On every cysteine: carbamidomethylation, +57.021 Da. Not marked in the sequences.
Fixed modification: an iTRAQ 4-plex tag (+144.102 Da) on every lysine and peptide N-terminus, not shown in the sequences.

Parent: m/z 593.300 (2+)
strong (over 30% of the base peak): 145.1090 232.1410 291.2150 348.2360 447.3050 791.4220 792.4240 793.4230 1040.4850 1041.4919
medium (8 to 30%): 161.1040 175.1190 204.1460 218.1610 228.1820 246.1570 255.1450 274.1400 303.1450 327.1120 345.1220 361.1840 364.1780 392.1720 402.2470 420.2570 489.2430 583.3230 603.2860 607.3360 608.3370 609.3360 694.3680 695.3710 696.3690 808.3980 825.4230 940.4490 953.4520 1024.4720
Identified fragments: y1 = 291.2150, y2 = 420.2570, y3 = 583.3230, y5 = 825.4230, y6 = 940.4490, b1 = 246.1570, b2 = 361.1840, b3 = 489.2430, b4 = 603.2860, y2-H2O = 402.2470, y5-NH3 = 808.3980, a1 = 218.1610, cleaved tag = 145.1090
ID: TDQNYEK (0.99)
Formula: C45[13C]6H80N12[15N]2O18
Share of listed intensity explained: 32%
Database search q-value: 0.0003
Source protein: Leucine--tRNA ligase, cytoplasmic (Lars1, Q8BMJ2)
Precursor neutral mass: 1184.585 Da
Order not shown by the fragments: none

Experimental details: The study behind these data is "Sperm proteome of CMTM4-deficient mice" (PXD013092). The sample was obtained from Mus musculus. Peptides were generated by digestion with trypsin. For these measurements the instrument was Q Exactive.